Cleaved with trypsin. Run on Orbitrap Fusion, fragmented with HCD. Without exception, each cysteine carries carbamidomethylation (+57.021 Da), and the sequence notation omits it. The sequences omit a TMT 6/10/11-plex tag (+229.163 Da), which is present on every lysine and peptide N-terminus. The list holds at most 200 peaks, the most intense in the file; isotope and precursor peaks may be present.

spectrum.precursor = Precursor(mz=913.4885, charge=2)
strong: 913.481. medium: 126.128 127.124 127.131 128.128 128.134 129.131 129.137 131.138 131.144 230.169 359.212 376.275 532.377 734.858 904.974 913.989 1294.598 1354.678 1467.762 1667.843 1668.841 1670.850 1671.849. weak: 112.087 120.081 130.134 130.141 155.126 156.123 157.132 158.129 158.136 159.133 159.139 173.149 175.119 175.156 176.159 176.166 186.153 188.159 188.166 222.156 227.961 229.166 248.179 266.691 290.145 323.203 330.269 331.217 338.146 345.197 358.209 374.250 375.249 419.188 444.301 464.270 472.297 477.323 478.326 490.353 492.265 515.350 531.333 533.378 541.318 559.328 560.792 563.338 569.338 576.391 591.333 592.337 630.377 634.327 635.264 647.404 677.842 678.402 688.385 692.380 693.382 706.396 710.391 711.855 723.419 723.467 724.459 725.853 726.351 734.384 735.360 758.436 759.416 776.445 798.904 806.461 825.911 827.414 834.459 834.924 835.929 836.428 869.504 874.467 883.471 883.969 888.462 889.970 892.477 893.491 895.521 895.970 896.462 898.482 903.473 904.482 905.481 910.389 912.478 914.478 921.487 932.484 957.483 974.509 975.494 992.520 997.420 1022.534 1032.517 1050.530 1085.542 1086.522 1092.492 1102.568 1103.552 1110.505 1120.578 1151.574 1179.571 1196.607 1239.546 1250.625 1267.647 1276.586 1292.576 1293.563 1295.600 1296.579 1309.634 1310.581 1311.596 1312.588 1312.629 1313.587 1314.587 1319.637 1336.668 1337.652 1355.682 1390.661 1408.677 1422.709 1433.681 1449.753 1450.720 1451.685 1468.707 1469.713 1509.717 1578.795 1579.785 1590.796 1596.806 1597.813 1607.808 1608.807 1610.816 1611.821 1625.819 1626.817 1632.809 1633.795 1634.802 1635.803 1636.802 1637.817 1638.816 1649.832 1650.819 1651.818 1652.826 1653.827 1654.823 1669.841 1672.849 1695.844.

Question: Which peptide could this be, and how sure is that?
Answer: ELSFQSEEDRK - 99%

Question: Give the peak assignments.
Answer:
376.275  y1
532.377  y2
647.404  y3
776.445  y4
992.520  y6
1120.578  y7
560.792  y7 2+
1267.647  y8
634.327  y8 2+
1354.678  y9
677.842  y9 2+
1467.762  y10
734.384  y10 2+
359.212  b1
472.297  b2
559.328  b3
706.396  b4
834.459  b5
921.487  b6
1050.530  b7
1179.571  b8
1294.598  b9
725.853  b10 2+
515.350  y2-NH3
630.377  y3-NH3
758.436  y4-H2O
759.416  y4-NH3
888.462  y5-NH3
974.509  y6-H2O
975.494  y6-NH3
1102.568  y7-H2O
1103.552  y7-NH3
1250.625  y8-NH3
1336.668  y9-H2O
1337.652  y9-NH3
1449.753  y10-H2O
541.318  b3-H2O
688.385  b4-H2O
903.473  b6-H2O
1032.517  b7-H2O
1276.586  b9-H2O
1433.681  b10-NH3
331.217  a1
444.301  a2
531.333  a3
678.402  a4
806.461  a5
893.491  a6
1022.534  a7
1151.574  a8
904.482  precursor-H2O 2+
904.974  precursor-NH3 2+
913.481  precursor 2+
112.087  immonium R-NH3
120.081  immonium F
230.169  tag ion
126.128  reporter
127.124  reporter
127.131  reporter
128.128  reporter
128.134  reporter
129.131  reporter
129.137  reporter
130.134  reporter
130.141  reporter
131.138  reporter
131.144  reporter
533.378  y2 isotope
726.351  b10 2+ isotope
905.481  precursor-NH3 2+ isotope
913.989  precursor 2+ isotope
1295.600  b9 isotope
1355.682  y9 isotope